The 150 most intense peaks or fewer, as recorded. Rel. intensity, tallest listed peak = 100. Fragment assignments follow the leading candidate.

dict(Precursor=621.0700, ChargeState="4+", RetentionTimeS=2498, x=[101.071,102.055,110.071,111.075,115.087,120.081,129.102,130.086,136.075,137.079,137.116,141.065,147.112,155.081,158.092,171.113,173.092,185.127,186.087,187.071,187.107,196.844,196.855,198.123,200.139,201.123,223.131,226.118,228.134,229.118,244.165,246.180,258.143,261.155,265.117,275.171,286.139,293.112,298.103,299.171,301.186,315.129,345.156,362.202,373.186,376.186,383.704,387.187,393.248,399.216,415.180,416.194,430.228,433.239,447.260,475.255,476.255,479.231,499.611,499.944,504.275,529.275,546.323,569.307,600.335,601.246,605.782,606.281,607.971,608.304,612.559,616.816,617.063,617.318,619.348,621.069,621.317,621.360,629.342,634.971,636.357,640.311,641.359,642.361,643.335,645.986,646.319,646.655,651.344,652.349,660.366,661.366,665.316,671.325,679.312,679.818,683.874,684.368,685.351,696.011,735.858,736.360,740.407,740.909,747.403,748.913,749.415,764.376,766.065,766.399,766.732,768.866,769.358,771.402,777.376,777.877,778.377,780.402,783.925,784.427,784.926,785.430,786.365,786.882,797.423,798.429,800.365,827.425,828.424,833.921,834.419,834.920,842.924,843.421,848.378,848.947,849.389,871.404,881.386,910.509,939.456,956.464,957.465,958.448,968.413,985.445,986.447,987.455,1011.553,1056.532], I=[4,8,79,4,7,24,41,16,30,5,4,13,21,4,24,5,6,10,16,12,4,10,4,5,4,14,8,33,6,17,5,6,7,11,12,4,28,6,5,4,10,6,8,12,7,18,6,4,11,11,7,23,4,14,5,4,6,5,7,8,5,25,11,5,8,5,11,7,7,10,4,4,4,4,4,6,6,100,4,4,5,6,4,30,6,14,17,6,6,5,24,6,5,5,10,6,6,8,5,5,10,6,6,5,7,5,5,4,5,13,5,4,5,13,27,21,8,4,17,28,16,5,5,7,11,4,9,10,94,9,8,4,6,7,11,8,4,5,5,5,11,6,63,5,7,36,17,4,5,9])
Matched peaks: 147.112 = y1, 261.155 = y2, 362.202 = y3, 433.239 = y4, 546.323 = y5, 660.366 = y6, 797.423 = y7, 399.216 = y7++, 910.509 = y8, 1011.553 = y9, 636.357 = y11++, 748.913 = y13++, 499.611 = y13+++, 766.065 = y19+++, 186.087 = b2, 315.129 = b3, 985.445 = b8, 605.782 = b10++, 679.312 = b11++, 735.858 = b12++, 842.924 = b14++, 607.971 = b15+++, 645.986 = b16+++, 129.102 = y1-H2O, 130.086 = y1-NH3, 173.092 = y3-NH3++, 642.361 = y6-H2O, 643.335 = y6-NH3, 780.402 = y7-NH3, 298.103 = b3-NH3, 968.413 = b8-NH3, 777.376 = b13-H2O++, 833.921 = b14-H2O++, 158.092 = a2, 616.816 = p-NH3++++, 621.069 = p++++, 185.127 = internal LA, 198.123 = internal PQ-CO, 200.139 = internal NL-CO, 226.118 = internal PQ, 228.134 = internal NL, 265.117 = internal EY-CO, 293.112 = internal EY, 299.171 = internal NLA, 373.186 = internal PQF, 101.071 = imm. Q, 102.055 = imm. E, 110.071 = imm. H, 120.081 = imm. F, 136.075 = imm. Y, 111.075 = imm. H M+1, 137.079 = imm. Y M+1, 499.944 = y13+++ M+1, 606.281 = b10++ M+1, 608.304 = b15+++ M+1, 617.063 = p-NH3++++ M+1, 617.318 = p-NH3++++ M+2, 621.317 = p++++ M+1, 646.319 = b16+++ M+1, 646.655 = b16+++ M+2, 661.366 = y6 M+1, 679.818 = b11++ M+1, 736.360 = b12++ M+1, 749.415 = y13++ M+1, 766.399 = y19+++ M+1, 766.732 = y19+++ M+2, 777.877 = b13-H2O++ M+1, 778.377 = b13-H2O++ M+2, 798.429 = y7 M+1, 834.419 = b14-H2O++ M+1, 834.920 = b14-H2O++ M+2, 843.421 = b14++ M+1, 986.447 = b8 M+1, 987.455 = b8 M+2
ID: NAEYVRDHPQFLTLHNLATNK
Confidence: almost certain
Monoisotopic mass: 2480.2561 Da
Error: -2.1 ppm
Bond coverage: 14 of 20
Species: Homo sapiens
Stretches of unproven order: N1-A2, Y4-H8, P9-Q10

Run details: Source species: Homo sapiens. Sample conditions: strain: HEK293; material: cells; extract: total proteome; method: SILAC labelling; fraction: 08. Proteins were digested with trypsin. The peptide ions were fragmented by HCD.